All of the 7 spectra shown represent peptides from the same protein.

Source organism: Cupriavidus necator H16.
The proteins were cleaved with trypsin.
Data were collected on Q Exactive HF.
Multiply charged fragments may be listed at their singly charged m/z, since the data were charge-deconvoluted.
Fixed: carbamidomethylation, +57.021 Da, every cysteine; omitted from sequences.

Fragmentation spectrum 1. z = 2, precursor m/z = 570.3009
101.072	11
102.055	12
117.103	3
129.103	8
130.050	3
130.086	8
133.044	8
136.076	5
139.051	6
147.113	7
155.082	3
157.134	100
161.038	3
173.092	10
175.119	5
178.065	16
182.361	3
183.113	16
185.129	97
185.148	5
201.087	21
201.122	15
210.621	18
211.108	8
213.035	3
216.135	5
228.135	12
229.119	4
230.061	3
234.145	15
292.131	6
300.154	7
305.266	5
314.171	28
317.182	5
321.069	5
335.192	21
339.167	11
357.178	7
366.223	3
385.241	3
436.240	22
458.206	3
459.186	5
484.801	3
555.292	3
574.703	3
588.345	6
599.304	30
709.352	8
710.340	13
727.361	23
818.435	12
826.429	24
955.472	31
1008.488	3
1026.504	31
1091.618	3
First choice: IAEVQYTTSK
Assignment confidence: 0.99
Interpreted peaks: 101.072 -> immonium Q | 102.055 -> immonium E | 129.103 -> y1-H2O | 130.086 -> y1-NH3 | 136.076 -> immonium Y | 147.113 -> y1 | 157.134 -> a2 | 173.092 -> internal-AE-CO | 185.129 -> b2 | 201.087 -> internal-AE | 201.122 -> internal-EV-CO | 211.108 -> internal-EV-H2O | 216.135 -> y2-H2O | 228.135 -> internal-VQ | 229.119 -> internal-EV | 234.145 -> y2 | 292.131 -> internal-QY | 300.154 -> y5^2 | 314.171 -> b3 | 317.182 -> y3-H2O | 335.192 -> y3 | 339.167 -> internal-EVQ-H2O | 357.178 -> internal-EVQ | 436.240 -> y4 | 599.304 -> y5 | 709.352 -> y6-H2O | 710.340 -> y6-NH3 | 727.361 -> y6 | 826.429 -> y7 | 955.472 -> y8 | 1026.504 -> y9

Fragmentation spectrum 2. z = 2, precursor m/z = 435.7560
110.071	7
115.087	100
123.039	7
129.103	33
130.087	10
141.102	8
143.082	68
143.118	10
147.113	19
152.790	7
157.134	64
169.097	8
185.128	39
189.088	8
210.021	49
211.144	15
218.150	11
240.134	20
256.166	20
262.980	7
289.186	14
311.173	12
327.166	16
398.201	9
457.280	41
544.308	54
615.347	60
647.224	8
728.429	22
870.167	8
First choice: AALASPAAAK
Assignment confidence: 0.99
Interpreted peaks: 115.087 -> a2 | 129.103 -> y1-H2O | 130.087 -> y1-NH3 | 141.102 -> internal-PA-CO | 143.082 -> b2 | 147.113 -> y1 | 157.134 -> internal-AL-CO | 169.097 -> internal-PA | 185.128 -> internal-AL | 218.150 -> y2 | 240.134 -> internal-PAA | 256.166 -> b3 | 289.186 -> y3 | 311.173 -> internal-PAAA | 327.166 -> internal-ASPA | 457.280 -> y5 | 544.308 -> y6 | 615.347 -> y7 | 728.429 -> y8

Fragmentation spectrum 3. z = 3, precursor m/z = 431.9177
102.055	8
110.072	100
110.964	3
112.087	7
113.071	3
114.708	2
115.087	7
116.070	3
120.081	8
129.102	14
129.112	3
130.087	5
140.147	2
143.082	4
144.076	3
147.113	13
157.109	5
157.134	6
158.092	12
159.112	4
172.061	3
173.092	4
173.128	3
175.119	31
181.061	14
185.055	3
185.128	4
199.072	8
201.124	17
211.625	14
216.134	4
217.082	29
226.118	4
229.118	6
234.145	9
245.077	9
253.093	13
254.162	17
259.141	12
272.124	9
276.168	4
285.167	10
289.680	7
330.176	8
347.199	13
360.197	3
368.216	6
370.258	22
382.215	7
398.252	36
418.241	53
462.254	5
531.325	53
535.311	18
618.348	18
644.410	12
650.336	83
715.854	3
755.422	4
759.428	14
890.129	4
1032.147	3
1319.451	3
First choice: RQLHDILAATR
Assignment confidence: 0.99
Interpreted peaks: 110.072 -> immonium H | 112.087 -> immonium R-NH3 | 115.087 -> internal-AA-CO | 129.112 -> a1 | 143.082 -> internal-AA | 157.109 -> y1-H2O | 157.134 -> internal-LA-CO | 158.092 -> y1-NH3 | 173.092 -> internal-AT | 175.119 -> y1 | 185.128 -> internal-LA | 201.124 -> internal-DI-CO | 229.118 -> internal-DI | 253.093 -> internal-HD | 259.141 -> y2-NH3 | 276.168 -> y2 | 285.167 -> b2 | 330.176 -> y3-NH3 | 370.258 -> a3 | 382.215 -> b6^2 | 398.252 -> b3 | 418.241 -> y4 | 531.325 -> y5 | 535.311 -> b4 | 644.410 -> y6 | 650.336 -> b5

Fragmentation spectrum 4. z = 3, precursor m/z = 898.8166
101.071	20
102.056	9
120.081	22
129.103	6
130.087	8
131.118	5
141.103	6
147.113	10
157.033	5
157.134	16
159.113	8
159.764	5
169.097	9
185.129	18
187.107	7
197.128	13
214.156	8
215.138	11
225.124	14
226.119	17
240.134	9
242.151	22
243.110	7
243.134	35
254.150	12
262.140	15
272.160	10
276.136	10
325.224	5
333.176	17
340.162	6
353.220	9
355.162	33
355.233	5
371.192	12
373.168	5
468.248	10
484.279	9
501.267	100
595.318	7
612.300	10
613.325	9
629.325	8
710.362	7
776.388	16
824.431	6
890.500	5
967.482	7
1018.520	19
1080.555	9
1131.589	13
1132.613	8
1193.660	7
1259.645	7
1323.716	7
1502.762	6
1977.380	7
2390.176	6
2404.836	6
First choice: ALSVQNPQELIELQIELFQPAADK
Assignment confidence: 0.99
Interpreted peaks: 101.071 -> immonium Q | 102.056 -> immonium E | 120.081 -> immonium F | 129.103 -> y1-H2O | 130.087 -> y1-NH3 | 141.103 -> internal-PA-CO | 147.113 -> y1 | 157.134 -> a2 | 159.113 -> internal-SV-CO | 169.097 -> internal-PA | 185.129 -> b2 | 187.107 -> internal-SV | 214.156 -> internal-LQ-CO | 215.138 -> internal-EL-CO | 225.124 -> internal-EL-H2O | 226.119 -> internal-PQ | 240.134 -> internal-PAA | 242.151 -> internal-LQ | 243.110 -> internal-QN | 243.134 -> internal-EL | 254.150 -> b3-H2O | 262.140 -> y2 | 272.160 -> b3 | 276.136 -> internal-FQ | 333.176 -> y3 | 340.162 -> internal-QNP | 353.220 -> b4-H2O | 355.162 -> internal-PQE | 355.233 -> internal-LQI | 371.192 -> internal-QEL | 468.248 -> internal-PQEL | 484.279 -> internal-QELI | 501.267 -> y5 | 595.318 -> b6-H2O | 612.300 -> y6-NH3 | 613.325 -> b6 | 629.325 -> y6 | 776.388 -> y7 | 967.482 -> b9 | 1018.520 -> y9 | 1080.555 -> b10 | 1131.589 -> y10 | 1193.660 -> b11

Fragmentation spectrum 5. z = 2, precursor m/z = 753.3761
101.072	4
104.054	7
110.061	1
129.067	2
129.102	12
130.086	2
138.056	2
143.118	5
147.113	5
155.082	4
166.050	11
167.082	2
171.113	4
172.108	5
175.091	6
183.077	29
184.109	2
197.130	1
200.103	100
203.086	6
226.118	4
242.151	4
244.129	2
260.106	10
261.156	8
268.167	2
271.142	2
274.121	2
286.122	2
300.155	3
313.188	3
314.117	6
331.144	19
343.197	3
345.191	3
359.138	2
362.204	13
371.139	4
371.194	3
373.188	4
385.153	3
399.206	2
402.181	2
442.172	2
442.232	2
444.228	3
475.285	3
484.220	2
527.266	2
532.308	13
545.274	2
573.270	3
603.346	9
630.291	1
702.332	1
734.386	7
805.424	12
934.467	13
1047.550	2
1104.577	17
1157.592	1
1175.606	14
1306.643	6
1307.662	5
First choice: AQMAGLEAMAGLTNK
Assignment confidence: 0.99
Interpreted peaks: 101.072 -> immonium Q | 104.054 -> immonium M | 129.067 -> internal-AG | 129.102 -> y1-H2O | 130.086 -> y1-NH3 | 143.118 -> internal-GL-CO | 147.113 -> y1 | 171.113 -> internal-GL | 172.108 -> a2 | 175.091 -> internal-MA-CO | 183.077 -> b2-NH3 | 200.103 -> b2 | 203.086 -> internal-MA | 242.151 -> internal-AGL | 244.129 -> y2-NH3 | 260.106 -> internal-QM | 261.156 -> y2 | 274.121 -> internal-AMA | 300.155 -> internal-GLE | 314.117 -> b3-NH3 | 331.144 -> b3 | 343.197 -> internal-AGLT | 362.204 -> y3 | 371.194 -> internal-AGLE | 373.188 -> internal-MAGL | 385.153 -> b4-NH3 | 402.181 -> b4 | 442.172 -> b5-NH3 | 475.285 -> y4 | 532.308 -> y5 | 603.346 -> y6 | 734.386 -> y7 | 805.424 -> y8 | 934.467 -> y9 | 1047.550 -> y10 | 1104.577 -> y11 | 1157.592 -> y12-H2O | 1175.606 -> y12 | 1306.643 -> y13

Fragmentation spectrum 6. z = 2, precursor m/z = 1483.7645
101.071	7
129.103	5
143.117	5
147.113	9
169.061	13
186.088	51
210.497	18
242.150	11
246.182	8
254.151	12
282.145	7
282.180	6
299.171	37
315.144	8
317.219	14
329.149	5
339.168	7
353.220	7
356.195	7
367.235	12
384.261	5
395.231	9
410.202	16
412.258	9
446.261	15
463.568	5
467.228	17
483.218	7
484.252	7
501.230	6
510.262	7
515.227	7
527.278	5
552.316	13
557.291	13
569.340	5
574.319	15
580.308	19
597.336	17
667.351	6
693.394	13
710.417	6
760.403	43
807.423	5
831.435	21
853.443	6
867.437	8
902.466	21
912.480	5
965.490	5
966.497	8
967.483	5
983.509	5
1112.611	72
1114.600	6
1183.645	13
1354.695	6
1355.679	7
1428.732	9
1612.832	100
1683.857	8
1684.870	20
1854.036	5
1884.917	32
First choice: GQLQGLIDSAVSNAPSGSTAPLAAWQEAVK
Assignment confidence: 0.99
Interpreted peaks: 101.071 -> immonium Q | 129.103 -> y1-H2O | 147.113 -> y1 | 169.061 -> b2-NH3 | 186.088 -> b2 | 242.150 -> internal-QL | 246.182 -> y2 | 282.145 -> b3-NH3 | 282.180 -> internal-APL | 299.171 -> b3 | 315.144 -> internal-WQ | 317.219 -> y3 | 353.220 -> internal-APLA | 410.202 -> b4-NH3 | 412.258 -> internal-LQGL | 446.261 -> y4 | 467.228 -> b5-NH3 | 484.252 -> b5 | 501.230 -> internal-PSGSTA | 515.227 -> internal-AWQE | 557.291 -> y5-NH3 | 569.340 -> a6 | 574.319 -> y5 | 580.308 -> b6-NH3 | 597.336 -> b6 | 693.394 -> b7-NH3 | 710.417 -> b7 | 760.403 -> y6 | 831.435 -> y7 | 902.466 -> y8 | 912.480 -> b9 | 966.497 -> b10-NH3 | 983.509 -> b10 | 1112.611 -> y10 | 1183.645 -> y11 | 1354.695 -> b14 | 1428.732 -> y14 | 1612.832 -> y16 | 1683.857 -> y17

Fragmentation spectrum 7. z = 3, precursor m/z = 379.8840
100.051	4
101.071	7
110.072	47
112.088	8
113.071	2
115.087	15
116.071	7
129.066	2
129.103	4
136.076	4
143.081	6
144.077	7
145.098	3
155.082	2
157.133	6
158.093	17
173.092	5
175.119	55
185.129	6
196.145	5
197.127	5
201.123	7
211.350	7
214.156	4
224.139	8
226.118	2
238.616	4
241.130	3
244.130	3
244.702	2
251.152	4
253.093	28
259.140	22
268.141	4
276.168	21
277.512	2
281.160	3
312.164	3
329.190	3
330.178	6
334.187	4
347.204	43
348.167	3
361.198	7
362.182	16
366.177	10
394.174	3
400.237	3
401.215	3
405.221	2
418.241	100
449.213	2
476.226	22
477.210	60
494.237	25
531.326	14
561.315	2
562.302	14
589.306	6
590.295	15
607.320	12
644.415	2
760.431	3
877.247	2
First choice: QLHDILAATR
Assignment confidence: 0.99
Interpreted peaks: 101.071 -> a1 | 110.072 -> immonium H | 112.088 -> immonium R-NH3 | 115.087 -> internal-AA-CO | 143.081 -> internal-AA | 145.098 -> internal-AT-CO | 155.082 -> internal-AT-H2O | 157.133 -> internal-LA-CO | 158.093 -> y1-NH3 | 173.092 -> internal-AT | 175.119 -> y1 | 185.129 -> internal-LA | 214.156 -> a2 | 224.139 -> b2-H2O | 226.118 -> internal-AAT-H2O | 238.616 -> b4-H2O^2 | 244.130 -> internal-AAT | 251.152 -> internal-LH | 253.093 -> internal-HD | 259.140 -> y2-NH3 | 276.168 -> y2 | 329.190 -> y3-H2O | 330.178 -> y3-NH3 | 347.204 -> y3 | 361.198 -> b3-H2O | 362.182 -> b3-NH3 | 366.177 -> internal-LHD | 401.215 -> y4-NH3 | 418.241 -> y4 | 476.226 -> b4-H2O | 477.210 -> b4-NH3 | 494.237 -> b4 | 531.326 -> y5 | 589.306 -> b5-H2O | 590.295 -> b5-NH3 | 607.320 -> b5 | 644.415 -> y6

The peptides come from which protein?
Phasin (phaP2, Q7WXD2).

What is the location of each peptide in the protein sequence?
AQMAGLEAMAGLTNK (12-26), ALSVQNPQELIELQIELFQPAADK (56-79), RQLHDILAATR (85-95), QLHDILAATR (86-95), IAEVQYTTSK (101-110), GQLQGLIDSAVSNAPSGSTAPLAAWQEAVK (111-140), AALASPAAAK (179-188).

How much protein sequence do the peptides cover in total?
Coverage = 100/188 residues = 53%.